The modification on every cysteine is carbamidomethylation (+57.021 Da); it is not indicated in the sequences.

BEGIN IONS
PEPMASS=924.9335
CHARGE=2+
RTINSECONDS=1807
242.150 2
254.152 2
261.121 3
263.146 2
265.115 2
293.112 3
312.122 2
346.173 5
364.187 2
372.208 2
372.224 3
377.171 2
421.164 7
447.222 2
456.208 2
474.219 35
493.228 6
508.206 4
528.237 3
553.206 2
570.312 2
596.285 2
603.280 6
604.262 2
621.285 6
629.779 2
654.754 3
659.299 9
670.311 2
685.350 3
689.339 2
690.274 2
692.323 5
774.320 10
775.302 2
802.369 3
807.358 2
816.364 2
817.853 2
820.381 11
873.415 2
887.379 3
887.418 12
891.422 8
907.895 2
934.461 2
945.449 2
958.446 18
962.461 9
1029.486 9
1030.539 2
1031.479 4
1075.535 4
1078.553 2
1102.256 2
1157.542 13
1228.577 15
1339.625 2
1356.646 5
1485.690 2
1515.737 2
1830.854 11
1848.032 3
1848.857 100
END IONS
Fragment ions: 377.171 y3; 474.219 y4; 659.299 y6; 774.320 y7; 887.418 y8; 958.446 y9; 1029.486 y10; 1157.542 y11; 1228.577 y12; 1356.646 y13; 1485.690 y14; 364.187 b3; 493.228 b4; 621.285 b5; 692.323 b6; 820.381 b7; 891.422 b8; 962.461 b9; 1075.535 b10; 456.208 y4-H2O; 1339.625 y13-NH3; 670.311 y13-NH3²⁺; 816.364 y15-NH3²⁺; 346.173 b3-H2O; 603.280 b5-H2O; 604.262 b5-NH3; 802.369 b7-H2O; 873.415 b8-H2O; 934.461 a9; 1848.857 parent; 293.112 YE internal; 508.206 SYEQ internal
Assignment: LSYEQAQAAIDGQPDDK (confident)
Modifications: none; Elemental formula: C78H121N21O31; Error: -0.7 ppm; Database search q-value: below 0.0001; Taxon: Caulobacter vibrioides; Measured neutral mass: 1847.852 Da; Residues whose order the peaks leave open: L1-Y3, G12-Q13, D15-K17

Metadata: This sample is of Caulobacter vibrioides NA1000 origin. Conditions of this sample: strain: NA1000; medium: PYE. Digested with trypsin. Which instrument? timsTOF Pro.